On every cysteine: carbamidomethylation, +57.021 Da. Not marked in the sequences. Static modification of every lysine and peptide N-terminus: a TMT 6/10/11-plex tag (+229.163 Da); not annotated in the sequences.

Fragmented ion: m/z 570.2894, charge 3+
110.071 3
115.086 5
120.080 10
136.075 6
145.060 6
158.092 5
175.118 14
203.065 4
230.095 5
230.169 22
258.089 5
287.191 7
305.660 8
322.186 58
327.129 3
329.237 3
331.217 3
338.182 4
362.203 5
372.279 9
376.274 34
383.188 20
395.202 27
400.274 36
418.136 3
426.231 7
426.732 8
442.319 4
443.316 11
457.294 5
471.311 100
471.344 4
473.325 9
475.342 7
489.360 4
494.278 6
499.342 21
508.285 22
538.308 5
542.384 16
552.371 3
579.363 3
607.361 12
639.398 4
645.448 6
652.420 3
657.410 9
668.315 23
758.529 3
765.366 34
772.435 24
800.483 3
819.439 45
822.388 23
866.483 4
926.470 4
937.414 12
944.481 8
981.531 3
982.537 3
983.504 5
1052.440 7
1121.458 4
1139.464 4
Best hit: GLAVSDN[Deamidated]GPCLGYR
Confidence: 99%
Elemental formula: C70[13C]4H118N19[15N]O24S
Error: +0.6 ppm
Cleavages seen: 13 of 13
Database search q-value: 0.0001
Protein: Long-chain-fatty-acid--CoA ligase (ACSL5, A0ABI7W132)
Precursor neutral mass: 1707.846 Da
Residues whose order the peaks leave open: none
Peak labels:
- 175.118: y1
- 338.182: y2
- 395.202: y3
- 508.285: y4
- 668.315: y5
- 765.366: y6
- 383.188: y6++
- 822.388: y7
- 937.414: y8
- 1052.440: y9
- 1139.464: y10
- 287.191: b1
- 400.274: b2
- 471.311: b3
- 657.410: b5
- 772.435: b6
- 944.481: b8
- 158.092: y1-NH3
- 1121.458: y10-H2O
- 552.371: b4-H2O
- 639.398: b5-H2O
- 926.470: b8-H2O
- 372.279: a2
- 443.316: a3
- 203.065: int SD
- 230.095: int PC-CO
- 258.089: int PC
- 136.075: immonium Y
- 230.169: cleaved tag

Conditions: Derived from Felis catus. Proteins were digested with trypsin. Instrument | Orbitrap Fusion Lumos.